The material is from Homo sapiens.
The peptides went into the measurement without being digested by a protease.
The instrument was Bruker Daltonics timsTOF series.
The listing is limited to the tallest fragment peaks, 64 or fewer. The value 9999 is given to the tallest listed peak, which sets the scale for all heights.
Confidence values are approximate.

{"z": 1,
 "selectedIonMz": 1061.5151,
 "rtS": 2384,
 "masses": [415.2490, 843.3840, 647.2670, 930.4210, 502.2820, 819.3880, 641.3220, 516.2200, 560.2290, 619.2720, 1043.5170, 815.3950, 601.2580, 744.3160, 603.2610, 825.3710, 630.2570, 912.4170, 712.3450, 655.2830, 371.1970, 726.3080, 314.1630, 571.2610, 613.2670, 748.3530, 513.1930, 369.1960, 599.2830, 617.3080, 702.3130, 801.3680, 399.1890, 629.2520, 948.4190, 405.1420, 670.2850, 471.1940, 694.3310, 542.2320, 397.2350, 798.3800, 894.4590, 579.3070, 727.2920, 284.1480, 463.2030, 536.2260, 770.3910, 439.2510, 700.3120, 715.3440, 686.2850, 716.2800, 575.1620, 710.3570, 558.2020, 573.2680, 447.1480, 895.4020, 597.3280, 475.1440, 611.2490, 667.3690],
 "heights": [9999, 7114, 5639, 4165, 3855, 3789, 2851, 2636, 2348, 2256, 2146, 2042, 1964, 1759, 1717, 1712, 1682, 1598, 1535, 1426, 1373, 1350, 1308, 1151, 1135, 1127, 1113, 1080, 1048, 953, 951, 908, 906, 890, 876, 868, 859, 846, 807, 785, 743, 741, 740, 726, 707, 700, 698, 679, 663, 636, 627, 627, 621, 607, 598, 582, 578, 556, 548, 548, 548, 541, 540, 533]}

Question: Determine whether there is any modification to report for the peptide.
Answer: None.

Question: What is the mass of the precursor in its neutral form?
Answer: 1060.508 Da, the result of (m/z minus 1.00728) times 1.

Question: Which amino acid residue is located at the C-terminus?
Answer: Leucine or isoleucine (L/I).

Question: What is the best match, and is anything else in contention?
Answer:
#1 LEAMDSPVSL 99%

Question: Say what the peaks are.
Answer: [(415.25, "y(4)"), (502.28, "y(5)"), (617.31, "y(6)"), (748.35, "y(7)"), (819.39, "y(8)"), (948.42, "y(9)"), (314.16, "b(3)"), (560.23, "b(5)"), (647.27, "b(6)"), (744.32, "b(7)"), (843.38, "b(8)"), (930.42, "b(9)"), (397.24, "y(4)-H2O"), (599.28, "y(6)-H2O"), (801.37, "y(8)-H2O"), (542.23, "b(5)-H2O"), (629.25, "b(6)-H2O"), (726.31, "b(7)-H2O"), (825.37, "b(8)-H2O"), (912.42, "b(9)-H2O"), (619.27, "a(6)"), (815.40, "a(8)"), (1043.52, "p-H2O"), (399.19, "internal DSPV"), (405.14, "internal AMDS"), (447.15, "internal EAMD")]

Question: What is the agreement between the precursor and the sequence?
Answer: Since the calculated m/z is 1061.5183, the error works out to -3.1 ppm.

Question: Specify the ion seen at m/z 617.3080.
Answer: m/z 617.3080 is y(6): the last 6 residues (DSPVSL), charge 1+.

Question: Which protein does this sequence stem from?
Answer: Isthmin-2 (ISM2, Q6H9L7), residues 435 to 444.

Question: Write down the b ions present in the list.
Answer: b3, b5, b6, b7, b8 and b9.